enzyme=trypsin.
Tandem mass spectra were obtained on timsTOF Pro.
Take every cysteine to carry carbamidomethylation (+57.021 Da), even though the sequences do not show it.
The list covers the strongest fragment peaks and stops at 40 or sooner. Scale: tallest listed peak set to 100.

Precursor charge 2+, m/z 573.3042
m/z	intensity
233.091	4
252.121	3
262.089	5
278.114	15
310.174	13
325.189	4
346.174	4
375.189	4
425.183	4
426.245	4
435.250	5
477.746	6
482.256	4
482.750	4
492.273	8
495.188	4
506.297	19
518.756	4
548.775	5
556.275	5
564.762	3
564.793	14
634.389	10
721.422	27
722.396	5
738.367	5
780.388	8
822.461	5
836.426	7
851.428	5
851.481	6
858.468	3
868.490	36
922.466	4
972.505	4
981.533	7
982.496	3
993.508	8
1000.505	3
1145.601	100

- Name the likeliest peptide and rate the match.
  YNFSKPVYK [near certain]

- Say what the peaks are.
  y2 at 310.174; y4 at 506.297; y5 at 634.389; y6 at 721.422; y7 at 868.490; b2 at 278.114; b3 at 425.183; b7 at 836.426; b4-NH3 at 495.188; prec-NH3^2 at 564.793; prec at 1145.601